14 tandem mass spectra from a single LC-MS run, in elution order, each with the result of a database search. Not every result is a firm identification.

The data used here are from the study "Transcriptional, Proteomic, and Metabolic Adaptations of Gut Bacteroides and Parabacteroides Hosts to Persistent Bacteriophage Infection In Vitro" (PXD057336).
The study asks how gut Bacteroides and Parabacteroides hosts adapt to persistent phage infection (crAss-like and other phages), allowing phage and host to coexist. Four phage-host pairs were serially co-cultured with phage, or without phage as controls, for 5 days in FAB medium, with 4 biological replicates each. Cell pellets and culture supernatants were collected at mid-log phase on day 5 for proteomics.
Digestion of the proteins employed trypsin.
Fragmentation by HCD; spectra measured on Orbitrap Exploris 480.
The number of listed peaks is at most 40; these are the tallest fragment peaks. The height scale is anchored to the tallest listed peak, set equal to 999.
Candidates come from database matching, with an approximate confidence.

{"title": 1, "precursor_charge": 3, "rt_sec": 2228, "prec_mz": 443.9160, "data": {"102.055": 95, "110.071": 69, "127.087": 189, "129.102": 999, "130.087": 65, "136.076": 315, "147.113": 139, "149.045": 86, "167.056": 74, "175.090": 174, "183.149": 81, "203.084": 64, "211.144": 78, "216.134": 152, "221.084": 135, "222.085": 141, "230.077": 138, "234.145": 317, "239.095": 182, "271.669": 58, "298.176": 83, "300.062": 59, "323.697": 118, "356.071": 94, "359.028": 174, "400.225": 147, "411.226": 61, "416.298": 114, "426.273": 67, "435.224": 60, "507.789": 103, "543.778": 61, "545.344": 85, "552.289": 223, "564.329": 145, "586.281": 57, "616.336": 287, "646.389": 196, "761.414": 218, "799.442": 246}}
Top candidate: AMISKPGGDKIGR
Certainty: 0.90
From protein: UDP-N-acetylglucosamine 1-carboxyvinyltransferase (murA, A0A412YCZ7); Taxon: Bacteroides intestinalis; Observed mass: 1328.726 Da
Interpreted peaks:
* 175.090 = a2
* 203.084 = b2
* 400.225 = y8²⁺
* 507.789 = y10²⁺
* 564.329 = y11²⁺
* 799.442 = y8

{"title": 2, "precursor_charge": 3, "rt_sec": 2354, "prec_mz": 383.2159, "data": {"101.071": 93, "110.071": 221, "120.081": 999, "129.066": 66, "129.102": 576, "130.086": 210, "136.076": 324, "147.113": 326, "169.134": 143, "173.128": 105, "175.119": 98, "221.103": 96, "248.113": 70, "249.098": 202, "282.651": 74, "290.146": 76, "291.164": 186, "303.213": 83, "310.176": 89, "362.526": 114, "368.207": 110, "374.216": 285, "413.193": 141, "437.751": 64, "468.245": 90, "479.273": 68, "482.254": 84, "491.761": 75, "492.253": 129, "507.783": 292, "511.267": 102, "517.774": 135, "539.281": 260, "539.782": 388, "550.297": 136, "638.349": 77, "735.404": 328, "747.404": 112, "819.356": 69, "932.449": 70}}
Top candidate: ISSITEVDKR
Certainty: 0.90
Observed mass: 1146.626 Da
Interpreted peaks:
* 173.128 = a2
* 175.119 = y1
* 303.213 = y2
* 517.774 = y9²⁺
* 747.404 = y6
Likely also present: FQHPVAGTYK [z=3] - y1 147.113, y2 310.176, b3 413.193, y4 468.245, y5 539.281, y6 638.349, y7 735.404

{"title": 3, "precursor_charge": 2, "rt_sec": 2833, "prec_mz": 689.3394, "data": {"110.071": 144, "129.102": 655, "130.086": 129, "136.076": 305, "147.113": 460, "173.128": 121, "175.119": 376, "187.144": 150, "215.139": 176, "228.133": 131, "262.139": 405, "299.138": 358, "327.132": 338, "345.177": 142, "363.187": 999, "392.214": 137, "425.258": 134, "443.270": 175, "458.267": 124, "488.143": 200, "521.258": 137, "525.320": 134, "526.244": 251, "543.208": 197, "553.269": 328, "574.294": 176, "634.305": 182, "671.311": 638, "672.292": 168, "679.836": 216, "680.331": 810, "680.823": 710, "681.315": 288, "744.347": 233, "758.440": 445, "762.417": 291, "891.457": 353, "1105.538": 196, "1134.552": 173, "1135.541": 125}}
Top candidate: ENDKEMIETIR
Certainty: 0.90
Observed mass: 1376.664 Da
Interpreted peaks:
* 175.119 = y1
* 680.331 = precursor-H2O²⁺
* 680.823 = precursor-NH3²⁺
* 762.417 = y6
* 891.457 = y7

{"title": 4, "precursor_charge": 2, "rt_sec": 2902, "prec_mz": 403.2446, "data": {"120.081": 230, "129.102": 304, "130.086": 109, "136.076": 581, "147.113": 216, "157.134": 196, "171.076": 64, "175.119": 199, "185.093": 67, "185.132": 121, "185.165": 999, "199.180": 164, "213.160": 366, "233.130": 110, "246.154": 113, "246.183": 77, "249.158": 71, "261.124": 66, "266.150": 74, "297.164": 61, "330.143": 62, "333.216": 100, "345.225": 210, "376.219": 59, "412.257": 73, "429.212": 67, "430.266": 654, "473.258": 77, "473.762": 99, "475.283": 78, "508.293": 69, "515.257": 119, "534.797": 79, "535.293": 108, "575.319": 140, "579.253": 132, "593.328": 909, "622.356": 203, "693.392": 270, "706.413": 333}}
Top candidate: VLYPSVK
Certainty: 0.99
Observed mass: 804.475 Da
Interpreted peaks:
* 129.102 = y1-H2O
* 130.086 = y1-NH3
* 136.076 = imm(Y)
* 147.113 = y1
* 185.093 = internal-PS
* 185.165 = a2
* 213.160 = b2
* 233.130 = internal-YP-CO
* 246.183 = y2
* 261.124 = internal-YP
* 297.164 = y5²⁺
* 333.216 = y3
* 376.219 = b3
* 412.257 = y4-H2O
* 430.266 = y4
* 575.319 = y5-H2O
* 593.328 = y5
* 706.413 = y6

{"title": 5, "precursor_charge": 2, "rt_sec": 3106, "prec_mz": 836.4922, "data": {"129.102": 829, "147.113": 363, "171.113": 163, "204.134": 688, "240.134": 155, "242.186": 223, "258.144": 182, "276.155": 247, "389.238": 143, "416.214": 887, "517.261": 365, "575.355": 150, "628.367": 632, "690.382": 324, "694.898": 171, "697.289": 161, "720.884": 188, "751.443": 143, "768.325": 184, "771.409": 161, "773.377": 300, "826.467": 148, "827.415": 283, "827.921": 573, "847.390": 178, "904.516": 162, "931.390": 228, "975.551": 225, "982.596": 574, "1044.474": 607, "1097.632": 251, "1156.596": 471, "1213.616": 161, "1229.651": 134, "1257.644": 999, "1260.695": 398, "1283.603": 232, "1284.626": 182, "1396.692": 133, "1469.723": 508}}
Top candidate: VALKYDPVNKVNAIK
Certainty: 0.90
From protein: Small ribosomal subunit protein uS8 (rpsH, A0A139L2R7); Taxon: Bacteroides intestinalis; Observed mass: 1670.970 Da
Interpreted peaks:
* 129.102 = y1-H2O
* 147.113 = y1
* 171.113 = b2
* 242.186 = y2-H2O
* 575.355 = b5
* 690.382 = b6
* 694.898 = y12²⁺
* 751.443 = y13²⁺
* 982.596 = y9
* 1097.632 = y10
* 1260.695 = y11
Likely also present: GTQTDGHAYIPAAIEK [z=2] - y2 276.155, y3 389.238, y6 628.367, b7 697.289, b8 768.325, y8 904.516, b9 931.390, y9 975.551, b10 1044.474, b13 1283.603, b14 1396.692

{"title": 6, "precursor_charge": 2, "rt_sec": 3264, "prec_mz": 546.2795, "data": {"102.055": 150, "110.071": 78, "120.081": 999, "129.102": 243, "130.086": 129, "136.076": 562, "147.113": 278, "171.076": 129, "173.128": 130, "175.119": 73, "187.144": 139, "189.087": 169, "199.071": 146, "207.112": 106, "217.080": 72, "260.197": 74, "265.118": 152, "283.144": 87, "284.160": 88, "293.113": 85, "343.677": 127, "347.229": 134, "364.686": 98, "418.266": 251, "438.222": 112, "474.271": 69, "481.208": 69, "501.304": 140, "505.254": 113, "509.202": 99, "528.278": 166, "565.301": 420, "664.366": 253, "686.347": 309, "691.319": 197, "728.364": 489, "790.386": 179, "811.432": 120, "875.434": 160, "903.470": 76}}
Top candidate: TSLVDQMAAR
Certainty: 0.90
Observed mass: 1090.544 Da
Interpreted peaks:
* 171.076 = b2-H2O
* 175.119 = y1
* 189.087 = b2
* 284.160 = b3-H2O
* 691.319 = y6
* 790.386 = y7
* 903.470 = y8
Likely also present: ESFYM(+15.99)ASLK [z=2] - y1 147.113, b2 217.080, y2 260.197, y3 347.229, y4 418.266, y5 565.301, y6 728.364, y7 875.434

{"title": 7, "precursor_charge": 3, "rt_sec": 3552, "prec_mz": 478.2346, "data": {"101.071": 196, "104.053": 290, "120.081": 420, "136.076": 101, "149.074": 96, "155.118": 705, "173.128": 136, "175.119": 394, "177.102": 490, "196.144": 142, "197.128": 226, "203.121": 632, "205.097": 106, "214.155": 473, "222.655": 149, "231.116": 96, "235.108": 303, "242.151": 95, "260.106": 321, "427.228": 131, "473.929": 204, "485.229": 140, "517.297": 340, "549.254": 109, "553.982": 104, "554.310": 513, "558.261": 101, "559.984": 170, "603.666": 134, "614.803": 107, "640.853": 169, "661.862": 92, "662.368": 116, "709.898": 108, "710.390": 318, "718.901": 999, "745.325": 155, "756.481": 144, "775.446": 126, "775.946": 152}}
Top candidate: GFIEQLTAHC(+57.02)EK
Certainty: 0.90
From protein: 2,3-bisphosphoglycerate-independent phosphoglycerate mutase (gpmI, A0A6N2X3N5); Taxon: Bacteroides intestinalis; Observed mass: 1431.682 Da
Interpreted peaks:
* 101.071 = imm(Q)
* 120.081 = imm(F)
* 177.102 = a2
* 205.097 = b2
* 485.229 = y8-NH3²⁺
* 549.254 = y9-H2O²⁺
* 558.261 = y9²⁺
* 614.803 = y10²⁺
* 745.325 = y6

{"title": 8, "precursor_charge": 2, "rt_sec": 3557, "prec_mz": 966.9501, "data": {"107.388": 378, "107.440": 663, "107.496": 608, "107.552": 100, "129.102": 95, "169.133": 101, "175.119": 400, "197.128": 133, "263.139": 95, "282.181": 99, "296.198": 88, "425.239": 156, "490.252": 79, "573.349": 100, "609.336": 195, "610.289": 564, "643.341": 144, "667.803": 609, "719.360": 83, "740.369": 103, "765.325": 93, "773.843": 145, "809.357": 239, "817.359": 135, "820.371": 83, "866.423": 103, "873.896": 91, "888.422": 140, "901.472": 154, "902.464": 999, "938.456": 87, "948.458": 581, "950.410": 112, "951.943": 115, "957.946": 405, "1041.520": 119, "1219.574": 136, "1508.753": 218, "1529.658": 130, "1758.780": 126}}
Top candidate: VSISPDDEEC(+57.02)VERLER
Certainty: 0.90
Observed mass: 1931.886 Da
Interpreted peaks:
* 175.119 = y1
* 282.181 = b3-H2O
* 573.349 = y4
* 610.289 = y9²⁺
* 667.803 = y10²⁺
* 765.325 = y12-NH3²⁺
* 773.843 = y12²⁺
* 817.359 = y13²⁺
* 873.896 = y14²⁺
* 957.946 = precursor-H2O²⁺
* 1219.574 = y9
* 1529.658 = y12-NH3
* 1758.780 = b15

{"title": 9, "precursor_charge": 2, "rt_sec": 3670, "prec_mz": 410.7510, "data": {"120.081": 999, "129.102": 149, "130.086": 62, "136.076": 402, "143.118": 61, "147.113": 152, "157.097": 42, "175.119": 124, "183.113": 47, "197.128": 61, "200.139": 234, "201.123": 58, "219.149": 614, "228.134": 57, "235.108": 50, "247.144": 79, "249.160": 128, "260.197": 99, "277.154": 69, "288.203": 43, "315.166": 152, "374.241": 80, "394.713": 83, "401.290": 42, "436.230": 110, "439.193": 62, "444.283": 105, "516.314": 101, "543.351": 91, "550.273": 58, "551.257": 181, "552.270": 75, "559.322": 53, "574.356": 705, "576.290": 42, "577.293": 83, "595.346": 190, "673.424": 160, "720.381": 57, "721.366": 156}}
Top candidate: FVSLNLK
Certainty: 0.99
Observed mass: 819.487 Da
Interpreted peaks:
* 120.081 = imm(F)
* 129.102 = y1-H2O
* 130.086 = y1-NH3
* 147.113 = y1
* 183.113 = internal-SL-H2O
* 200.139 = internal-LN-CO
* 201.123 = internal-SL
* 219.149 = a2
* 228.134 = internal-LN
* 247.144 = b2
* 260.197 = y2
* 315.166 = internal-SLN
* 374.241 = y3
* 574.356 = y5
* 673.424 = y6

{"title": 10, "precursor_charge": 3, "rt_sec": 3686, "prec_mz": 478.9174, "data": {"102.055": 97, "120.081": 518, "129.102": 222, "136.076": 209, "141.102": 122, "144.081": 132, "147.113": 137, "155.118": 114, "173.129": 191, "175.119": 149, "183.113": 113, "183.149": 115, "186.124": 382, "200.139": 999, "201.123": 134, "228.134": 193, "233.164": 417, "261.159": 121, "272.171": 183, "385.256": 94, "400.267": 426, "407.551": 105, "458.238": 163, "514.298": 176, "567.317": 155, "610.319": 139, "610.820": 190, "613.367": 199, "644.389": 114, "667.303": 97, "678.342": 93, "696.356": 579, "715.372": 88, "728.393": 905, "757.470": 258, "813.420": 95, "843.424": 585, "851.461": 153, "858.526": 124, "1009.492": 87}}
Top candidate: QYALPFEADPRK
Certainty: 0.90
Observed mass: 1433.730 Da
Interpreted peaks:
* 102.055 = imm(E)
* 120.081 = imm(F)
* 129.102 = y1-H2O
* 136.076 = imm(Y)
* 147.113 = y1
* 400.267 = y3
* 458.238 = b4-H2O
* 715.372 = y6

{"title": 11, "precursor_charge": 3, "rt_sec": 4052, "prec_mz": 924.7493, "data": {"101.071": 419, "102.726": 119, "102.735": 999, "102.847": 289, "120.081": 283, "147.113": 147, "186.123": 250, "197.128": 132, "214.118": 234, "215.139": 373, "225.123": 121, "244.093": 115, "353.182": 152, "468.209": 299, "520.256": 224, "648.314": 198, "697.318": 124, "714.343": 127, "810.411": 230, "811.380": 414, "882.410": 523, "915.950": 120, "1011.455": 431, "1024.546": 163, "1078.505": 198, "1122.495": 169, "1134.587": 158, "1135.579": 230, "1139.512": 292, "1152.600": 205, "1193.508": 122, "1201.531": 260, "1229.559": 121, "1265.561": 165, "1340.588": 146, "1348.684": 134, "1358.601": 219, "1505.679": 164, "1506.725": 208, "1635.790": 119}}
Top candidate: ELQDMAQRQEEFQQEAYQNMQK
Certainty: 0.99
From protein: OmpH family outer membrane protein (DWX27_18275, A0AAQ0RRN4); Taxon: Bacteroides intestinalis; Observed mass: 2771.226 Da
Interpreted peaks:
* 101.071 = imm(Q)
* 120.081 = imm(F)
* 147.113 = y1
* 215.139 = a2
* 225.123 = b2-H2O
* 244.093 = internal-QD
* 353.182 = b3-H2O
* 468.209 = b4-H2O
* 520.256 = y4
* 648.314 = y5
* 811.380 = y6
* 882.410 = y7
* 1011.455 = y8
* 1078.505 = y17²⁺
* 1122.495 = y9-NH3
* 1139.512 = y9
* 1201.531 = y19²⁺
* 1229.559 = b10
* 1265.561 = y20²⁺
* 1340.588 = b11-H2O
* 1358.601 = b11
* 1505.679 = b12

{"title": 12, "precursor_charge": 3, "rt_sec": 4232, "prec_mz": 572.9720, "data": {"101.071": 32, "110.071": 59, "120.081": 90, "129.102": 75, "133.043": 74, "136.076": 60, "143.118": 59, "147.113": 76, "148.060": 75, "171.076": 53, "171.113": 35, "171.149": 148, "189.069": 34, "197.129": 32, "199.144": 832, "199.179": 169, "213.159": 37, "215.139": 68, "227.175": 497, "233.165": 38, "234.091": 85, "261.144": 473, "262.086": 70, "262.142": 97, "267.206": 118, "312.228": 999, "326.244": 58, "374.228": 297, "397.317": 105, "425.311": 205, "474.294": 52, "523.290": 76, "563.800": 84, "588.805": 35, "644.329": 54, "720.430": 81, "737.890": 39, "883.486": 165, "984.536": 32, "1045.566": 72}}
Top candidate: ELGLQMPADKLYNPK
Certainty: 0.90
Observed mass: 1715.894 Da
Interpreted peaks:
* 101.071 = imm(Q)
* 129.102 = y1-H2O
* 136.076 = imm(Y)
* 147.113 = y1
* 215.139 = a2
* 261.144 = y4²⁺
* 523.290 = y9²⁺
* 588.805 = y10²⁺
* 644.329 = y11-NH3²⁺
* 737.890 = y13²⁺
* 1045.566 = y9

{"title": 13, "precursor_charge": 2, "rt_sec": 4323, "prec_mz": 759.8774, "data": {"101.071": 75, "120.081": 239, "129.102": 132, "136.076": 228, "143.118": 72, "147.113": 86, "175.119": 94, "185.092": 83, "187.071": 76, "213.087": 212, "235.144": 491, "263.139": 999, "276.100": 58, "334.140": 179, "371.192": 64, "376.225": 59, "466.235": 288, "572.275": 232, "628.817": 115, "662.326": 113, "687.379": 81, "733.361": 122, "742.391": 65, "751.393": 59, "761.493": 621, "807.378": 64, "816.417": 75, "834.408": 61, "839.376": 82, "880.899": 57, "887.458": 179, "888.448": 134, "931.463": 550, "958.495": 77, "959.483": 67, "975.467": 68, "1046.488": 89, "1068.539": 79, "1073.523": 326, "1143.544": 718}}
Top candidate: VYIPDPTAGSGQWK
Certainty: 0.90
Observed mass: 1517.740 Da
Interpreted peaks:
* 101.071 = imm(Q)
* 129.102 = y1-H2O
* 136.076 = imm(Y)
* 147.113 = y1
* 185.092 = internal-PD-CO
* 213.087 = internal-PD
* 235.144 = a2
* 263.139 = b2
* 376.225 = b3
* 466.235 = y9²⁺
* 572.275 = y11²⁺
* 628.817 = y12²⁺
* 662.326 = y6
* 733.361 = y7
* 834.408 = y8
* 931.463 = y9
* 1046.488 = y10
* 1143.544 = y11

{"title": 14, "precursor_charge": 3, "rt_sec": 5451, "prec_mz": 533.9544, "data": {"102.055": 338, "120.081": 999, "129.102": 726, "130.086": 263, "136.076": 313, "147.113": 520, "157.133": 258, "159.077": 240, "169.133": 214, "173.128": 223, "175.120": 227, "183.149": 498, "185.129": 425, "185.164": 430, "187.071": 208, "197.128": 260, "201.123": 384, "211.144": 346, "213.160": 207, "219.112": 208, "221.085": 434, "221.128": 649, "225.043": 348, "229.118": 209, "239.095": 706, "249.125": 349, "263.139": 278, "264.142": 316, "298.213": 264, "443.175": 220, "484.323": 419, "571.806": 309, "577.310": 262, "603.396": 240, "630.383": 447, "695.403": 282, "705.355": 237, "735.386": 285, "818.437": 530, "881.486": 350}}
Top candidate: VDLTPETDVDAILAK
Certainty: 0.60
Observed mass: 1598.841 Da
Interpreted peaks:
* 102.055 = imm(E)
* 129.102 = y1-H2O
* 130.086 = y1-NH3
* 147.113 = y1
* 201.123 = y2-NH3
* 577.310 = y11-H2O²⁺
* 630.383 = y6